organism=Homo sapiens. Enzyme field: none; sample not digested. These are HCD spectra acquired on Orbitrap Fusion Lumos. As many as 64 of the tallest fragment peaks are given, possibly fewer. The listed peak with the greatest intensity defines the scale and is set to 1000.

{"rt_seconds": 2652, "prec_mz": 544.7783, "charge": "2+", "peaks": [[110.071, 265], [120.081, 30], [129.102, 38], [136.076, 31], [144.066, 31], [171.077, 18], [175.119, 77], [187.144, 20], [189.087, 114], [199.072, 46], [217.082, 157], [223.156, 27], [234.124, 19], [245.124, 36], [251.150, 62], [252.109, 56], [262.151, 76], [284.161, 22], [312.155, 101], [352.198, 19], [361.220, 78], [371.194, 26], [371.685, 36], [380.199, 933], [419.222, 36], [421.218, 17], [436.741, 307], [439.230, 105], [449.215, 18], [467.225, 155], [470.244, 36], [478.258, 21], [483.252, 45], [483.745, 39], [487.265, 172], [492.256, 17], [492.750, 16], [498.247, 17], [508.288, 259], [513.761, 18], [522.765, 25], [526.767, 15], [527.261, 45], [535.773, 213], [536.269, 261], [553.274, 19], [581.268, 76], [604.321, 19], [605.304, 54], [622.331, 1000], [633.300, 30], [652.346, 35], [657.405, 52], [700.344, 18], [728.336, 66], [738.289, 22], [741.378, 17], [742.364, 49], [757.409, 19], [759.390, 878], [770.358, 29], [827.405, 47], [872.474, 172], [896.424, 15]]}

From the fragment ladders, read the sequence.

Precursor (2+) at m/z 544.7783: neutral mass 1087.542 Da.

y ladder, read from the C-terminal end, beginning with water plus a proton (19.018):
y1 175.119: +156.101 = R
y2 262.151: +87.032 = S
y3 361.220: +99.069 = V
y4 508.288: +147.068 = F
y5 622.331: +114.043 = N
y6 759.390: +137.059 = H
y7 872.474: +113.084 = L/I
Gap from the last y ion to MH+: 216.08 = a gap that may be C + L/I, or D + T, or E + S (this step gives no order)

b ladder (N-terminus first), start = proton (1.007):
b2 217.082: +216.075 = a gap that may be C + L/I, or D + T, or E + S (this step gives no order)
b4 467.225: +250.143 = a gap that may be H + L/I (this step gives no order)
b5 581.268: +114.043 = N
b6 728.336: +147.068 = F
b7 827.405: +99.069 = V
Going from the last b ion to the whole peptide (MH+ minus water): 243.13 = a gap that may be D + K, or R + S (this step gives no order)

The steps fix [216.075 Da]LHNFVSR, where a mass stands for residues that they leave open. Leu and Ile weigh the same, so both are written L.

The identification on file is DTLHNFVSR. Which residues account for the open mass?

216.075 = DT (calculated 216.075)
Peptide mass: 1087.541 Da (calculated).

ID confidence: very strong, 99%
Peak labels:
- y5+, 622.331
- y6++, 380.199
- y6+, 759.390
- y7++, 436.741
- imm H, 110.071
- prec-NH3++, 536.269
- y4+, 508.288
- prec-H2O++, 535.773
- y7+, 872.474
- y8++, 487.265
- b2+, 217.082
- b4+, 467.225
- a2+, 189.087
- a4+, 439.230
- b3-H2O+, 312.155
- y3+, 361.220
- y1+, 175.119
- b5+, 581.268
- y2+, 262.151
- b6+, 728.336
- internal-LH, 251.150
- internal-HN, 252.109
- y5-NH3+, 605.304
- y6-NH3+, 742.364
- b7+, 827.405
- b2-H2O+, 199.072
- y2-NH3+, 245.124
- y6-NH3++, 371.685
- imm F, 120.081
- internal-LH-CO, 223.156
- y6-H2O++, 371.194
- y8-H2O++, 478.258
- a5+, 553.274
- y5-H2O+, 604.321
- internal-TLH, 352.198
- a6+, 700.344
- b4-H2O+, 449.215
- y6-H2O+, 741.378
- internal-HNFV, 498.247
- b8-H2O+, 896.424